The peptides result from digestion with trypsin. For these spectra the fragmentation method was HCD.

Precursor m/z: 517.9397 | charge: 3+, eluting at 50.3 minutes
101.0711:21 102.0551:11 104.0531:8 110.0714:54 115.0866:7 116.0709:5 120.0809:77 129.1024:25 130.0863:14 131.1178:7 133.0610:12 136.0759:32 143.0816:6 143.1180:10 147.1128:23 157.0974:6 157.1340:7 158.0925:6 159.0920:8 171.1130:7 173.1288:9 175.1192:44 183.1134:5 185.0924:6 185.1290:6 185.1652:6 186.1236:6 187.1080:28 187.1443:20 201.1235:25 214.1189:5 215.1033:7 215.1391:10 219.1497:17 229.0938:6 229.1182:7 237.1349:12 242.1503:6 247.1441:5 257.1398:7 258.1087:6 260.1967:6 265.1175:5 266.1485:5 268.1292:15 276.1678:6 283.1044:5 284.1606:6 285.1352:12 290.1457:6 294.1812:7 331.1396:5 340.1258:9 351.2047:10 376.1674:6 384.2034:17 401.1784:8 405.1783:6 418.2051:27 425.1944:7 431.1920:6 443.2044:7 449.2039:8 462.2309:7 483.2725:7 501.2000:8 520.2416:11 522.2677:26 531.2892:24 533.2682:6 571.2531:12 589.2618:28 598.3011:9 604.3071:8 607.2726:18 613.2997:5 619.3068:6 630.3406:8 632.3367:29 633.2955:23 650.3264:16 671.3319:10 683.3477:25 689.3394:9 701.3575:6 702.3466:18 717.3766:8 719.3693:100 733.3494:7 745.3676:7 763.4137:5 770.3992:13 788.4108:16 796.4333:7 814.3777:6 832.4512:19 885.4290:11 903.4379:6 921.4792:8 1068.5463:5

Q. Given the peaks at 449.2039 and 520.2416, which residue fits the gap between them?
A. The interval measures 71.0377 and matches alanine (A), residue mass 71.0371.

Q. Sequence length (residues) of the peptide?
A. Length: 14 residues.

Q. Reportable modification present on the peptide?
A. No, none to report.

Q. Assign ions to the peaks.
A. y1 (175.1192); y2 (290.1457); y3 (418.2051); y4 (531.2892); y4(2+) (266.1485); y5 (632.3367); y6 (719.3693); y7 (832.4512); b2 (185.0924); b4 (449.2039); b5 (520.2416); b6 (607.2726); y1-17 (158.0925); y3-17 (401.1784); y4-18(2+) (257.1398); y6-18 (701.3575); b3-18 (268.1292); b4-18 (431.1920); b6-18 (589.2618); b7-18 (702.3466); a2 (157.0974); immonium Q (101.0711); immonium Y (136.0759)

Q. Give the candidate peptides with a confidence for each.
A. PSTYASIISTIQDR
Confidence: 99%

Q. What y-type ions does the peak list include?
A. y1, y2, y3, y4, y5, y6 and y7.